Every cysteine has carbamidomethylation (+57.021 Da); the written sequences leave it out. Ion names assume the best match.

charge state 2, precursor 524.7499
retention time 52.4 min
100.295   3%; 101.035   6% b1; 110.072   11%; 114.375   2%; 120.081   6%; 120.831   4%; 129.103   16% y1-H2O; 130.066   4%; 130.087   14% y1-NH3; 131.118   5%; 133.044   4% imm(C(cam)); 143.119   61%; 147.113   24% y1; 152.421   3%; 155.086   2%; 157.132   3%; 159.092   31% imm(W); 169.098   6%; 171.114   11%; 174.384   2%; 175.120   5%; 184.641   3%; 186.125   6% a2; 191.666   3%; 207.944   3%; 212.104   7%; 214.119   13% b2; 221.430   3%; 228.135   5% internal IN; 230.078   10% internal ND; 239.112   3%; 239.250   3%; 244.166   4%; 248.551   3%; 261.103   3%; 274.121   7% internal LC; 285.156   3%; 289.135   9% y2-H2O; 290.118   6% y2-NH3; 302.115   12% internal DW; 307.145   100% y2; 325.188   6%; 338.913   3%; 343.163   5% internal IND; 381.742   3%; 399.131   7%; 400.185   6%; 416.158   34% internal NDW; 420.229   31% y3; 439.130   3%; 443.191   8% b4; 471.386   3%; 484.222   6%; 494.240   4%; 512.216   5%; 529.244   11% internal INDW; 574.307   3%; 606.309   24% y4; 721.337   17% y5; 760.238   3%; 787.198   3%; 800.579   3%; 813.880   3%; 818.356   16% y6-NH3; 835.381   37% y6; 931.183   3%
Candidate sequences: {"(+43.01)-GINDWLCK": "99%"}
Molecular formula: C45H69N13O14S
Calculated monoisotopic mass: 1047.4808 Da
Mass error: +4.3 ppm
Share of listed intensity explained: 66%
Backbone bonds with an ion: 7 of 7
Protein match: Protein-cysteine N-palmitoyltransferase HHAT-like protein (HHATL, Q9HCP6)
Position in protein: 342-349
Protein's organism: Homo sapiens
Observed mass: 1047.485 Da

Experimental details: The biological source of the sample is Homo sapiens. The proteins had been digested by trypsin. Dissociation method: HCD.